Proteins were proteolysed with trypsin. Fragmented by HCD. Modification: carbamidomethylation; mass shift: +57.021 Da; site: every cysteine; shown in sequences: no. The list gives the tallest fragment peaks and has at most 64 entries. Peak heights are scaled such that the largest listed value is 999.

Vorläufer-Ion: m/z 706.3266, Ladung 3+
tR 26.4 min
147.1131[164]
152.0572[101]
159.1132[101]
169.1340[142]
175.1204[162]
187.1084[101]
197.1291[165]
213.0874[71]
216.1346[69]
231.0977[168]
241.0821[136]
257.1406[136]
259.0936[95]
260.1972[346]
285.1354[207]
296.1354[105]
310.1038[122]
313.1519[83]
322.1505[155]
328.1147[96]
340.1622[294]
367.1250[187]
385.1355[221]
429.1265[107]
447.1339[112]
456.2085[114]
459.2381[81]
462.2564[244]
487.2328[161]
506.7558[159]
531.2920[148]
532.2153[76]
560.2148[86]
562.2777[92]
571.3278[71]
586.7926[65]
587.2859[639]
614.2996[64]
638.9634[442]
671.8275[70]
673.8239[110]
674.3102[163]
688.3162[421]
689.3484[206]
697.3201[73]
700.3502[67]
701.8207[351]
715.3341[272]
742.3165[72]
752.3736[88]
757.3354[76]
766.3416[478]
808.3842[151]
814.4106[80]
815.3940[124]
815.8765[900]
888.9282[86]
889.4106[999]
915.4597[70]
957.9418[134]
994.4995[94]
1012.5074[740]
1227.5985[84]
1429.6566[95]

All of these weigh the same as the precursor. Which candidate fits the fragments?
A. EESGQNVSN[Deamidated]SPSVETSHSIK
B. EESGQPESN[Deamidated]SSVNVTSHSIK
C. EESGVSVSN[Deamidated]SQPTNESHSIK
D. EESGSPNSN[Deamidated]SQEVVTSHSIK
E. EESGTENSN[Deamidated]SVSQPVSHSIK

The answer is EESGVSVSN[Deamidated]SQPTNESHSIK, option C. Compare the matched b and y ions: 4 for A, 4 for B, 14 for C, 5 for D and 4 for E.

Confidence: 98%
Labelled peaks: 147.1131 y(1); 231.0977 a(2); 241.0821 b(2)-18; 259.0936 b(2); 260.1972 y(2); 313.1519 internal SQP; 328.1147 b(3)-18; 385.1355 b(4)-18; 506.7558 y(9)(2+); 562.2777 y(10)-17(2+); 571.3278 y(5); 614.2996 y(11)(2+); 688.3162 b(7); 715.3341 y(13)(2+); 757.3354 b(8)-18; 808.3842 y(15)(2+); 814.4106 y(7); 915.4597 y(8); 994.4995 y(9)-18; 1012.5074 y(9); 1227.5985 y(11); 1429.6566 y(13)